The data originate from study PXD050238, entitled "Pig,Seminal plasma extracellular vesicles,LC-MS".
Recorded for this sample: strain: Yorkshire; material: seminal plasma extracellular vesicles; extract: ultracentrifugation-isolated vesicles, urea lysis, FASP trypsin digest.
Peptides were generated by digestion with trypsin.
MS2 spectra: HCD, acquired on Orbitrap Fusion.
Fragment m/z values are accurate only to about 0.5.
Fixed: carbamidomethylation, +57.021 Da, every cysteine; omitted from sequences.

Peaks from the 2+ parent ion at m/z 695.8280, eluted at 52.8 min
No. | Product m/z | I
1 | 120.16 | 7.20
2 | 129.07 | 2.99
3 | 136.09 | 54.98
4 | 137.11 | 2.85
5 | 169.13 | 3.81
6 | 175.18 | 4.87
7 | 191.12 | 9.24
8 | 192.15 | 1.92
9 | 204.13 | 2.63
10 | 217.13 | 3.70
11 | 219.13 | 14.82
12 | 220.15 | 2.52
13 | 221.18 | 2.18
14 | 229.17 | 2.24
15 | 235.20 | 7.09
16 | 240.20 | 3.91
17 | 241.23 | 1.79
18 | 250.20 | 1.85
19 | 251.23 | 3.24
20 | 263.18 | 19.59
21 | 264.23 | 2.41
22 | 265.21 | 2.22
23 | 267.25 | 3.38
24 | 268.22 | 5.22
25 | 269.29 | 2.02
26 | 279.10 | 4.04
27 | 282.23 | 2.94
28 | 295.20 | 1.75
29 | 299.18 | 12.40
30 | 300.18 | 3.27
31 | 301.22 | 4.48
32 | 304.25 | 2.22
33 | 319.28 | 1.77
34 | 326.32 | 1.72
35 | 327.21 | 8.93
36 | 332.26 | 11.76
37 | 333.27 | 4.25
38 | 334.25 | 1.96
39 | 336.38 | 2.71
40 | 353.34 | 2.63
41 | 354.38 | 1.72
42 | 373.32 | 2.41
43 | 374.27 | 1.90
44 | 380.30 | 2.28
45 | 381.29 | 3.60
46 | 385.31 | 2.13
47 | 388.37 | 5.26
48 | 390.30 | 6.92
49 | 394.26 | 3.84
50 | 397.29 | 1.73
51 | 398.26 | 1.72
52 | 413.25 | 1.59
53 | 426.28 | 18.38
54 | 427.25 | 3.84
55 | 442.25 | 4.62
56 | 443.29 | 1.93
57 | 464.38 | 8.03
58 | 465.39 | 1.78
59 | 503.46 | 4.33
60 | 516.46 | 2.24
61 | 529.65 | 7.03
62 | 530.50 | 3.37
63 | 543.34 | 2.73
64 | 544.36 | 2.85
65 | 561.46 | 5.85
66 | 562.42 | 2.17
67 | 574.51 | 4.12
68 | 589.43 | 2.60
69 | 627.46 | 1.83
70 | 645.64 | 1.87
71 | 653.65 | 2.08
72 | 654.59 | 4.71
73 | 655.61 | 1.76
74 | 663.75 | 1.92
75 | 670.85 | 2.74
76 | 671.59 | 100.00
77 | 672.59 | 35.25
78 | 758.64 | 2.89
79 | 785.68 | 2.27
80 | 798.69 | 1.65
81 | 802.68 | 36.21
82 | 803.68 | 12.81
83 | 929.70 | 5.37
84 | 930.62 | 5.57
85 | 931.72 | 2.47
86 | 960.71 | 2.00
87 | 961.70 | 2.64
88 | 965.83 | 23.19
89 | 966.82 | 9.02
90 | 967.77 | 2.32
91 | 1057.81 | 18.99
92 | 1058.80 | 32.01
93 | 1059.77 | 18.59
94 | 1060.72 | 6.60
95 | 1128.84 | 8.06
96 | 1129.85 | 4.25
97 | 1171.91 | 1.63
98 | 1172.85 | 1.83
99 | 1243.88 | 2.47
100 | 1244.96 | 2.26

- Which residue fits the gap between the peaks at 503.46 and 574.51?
  The gap is 71.05, which matches alanine (A), residue mass 71.04.

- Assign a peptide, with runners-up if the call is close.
  FDYYMPAIAGSR, 99%

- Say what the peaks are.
  immonium Y 136.09
y1+ 175.18
a2+ 235.20
b2+ 263.18
y4-NH3+ 373.32
y4+ 390.30
b3+ 426.28
b3+ 13C 427.25
y5+ 503.46
a4+ 561.46
y6+ 574.51
b4+ 589.43
y7-H2O+ 653.65
y7-NH3+ 654.59
y7-NH3+ 13C 655.61
y7+ 671.59
y7+ 13C 672.59
y8+ 802.68
y8+ 13C 803.68
y9+ 965.83
y9+ 13C 966.82
y10+ 1128.84
y11+ 1243.88
y11+ 13C 1244.96

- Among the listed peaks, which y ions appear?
  y1, y4, y5, y6, y7, y8, y9, y10 and y11.